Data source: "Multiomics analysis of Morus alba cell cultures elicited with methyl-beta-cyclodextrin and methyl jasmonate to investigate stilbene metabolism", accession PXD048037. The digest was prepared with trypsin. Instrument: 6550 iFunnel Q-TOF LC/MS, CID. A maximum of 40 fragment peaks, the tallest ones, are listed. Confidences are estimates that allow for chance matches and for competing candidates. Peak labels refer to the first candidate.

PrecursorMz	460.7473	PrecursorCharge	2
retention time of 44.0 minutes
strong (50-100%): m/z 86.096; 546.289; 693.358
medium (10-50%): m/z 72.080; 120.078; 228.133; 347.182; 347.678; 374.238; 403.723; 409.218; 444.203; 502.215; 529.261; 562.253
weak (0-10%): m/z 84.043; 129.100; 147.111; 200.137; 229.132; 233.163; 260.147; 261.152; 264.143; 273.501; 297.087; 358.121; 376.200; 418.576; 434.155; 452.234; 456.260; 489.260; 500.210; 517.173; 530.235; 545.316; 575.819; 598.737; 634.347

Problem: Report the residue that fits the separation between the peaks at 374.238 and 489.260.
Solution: Taking the difference yields 115.022, in agreement with aspartate (D), residue mass 115.027.

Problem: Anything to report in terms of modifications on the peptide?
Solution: Modifications to report: none.

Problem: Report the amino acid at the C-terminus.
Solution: Lysine, written K.

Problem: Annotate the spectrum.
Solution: y1 +K (147.11), y3 +NI (374.24), y4 +D (489.26), y5 +G (546.29), y6 +F (693.36), y6^2+ (347.18), y7^2+ +L (403.72), b3 +GGL (228.13), y1-H2O (129.10), y5-NH3 (529.26), a3 (200.14), parent-NH3^2+ (452.23), L/I immonium (86.10), F immonium (120.08)

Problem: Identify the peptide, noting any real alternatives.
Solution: GGLFGDNIK - near certain

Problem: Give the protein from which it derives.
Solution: Glutathione peroxidase (L484_024292, W9QHE0, Morus notabilis), residues 119 to 127.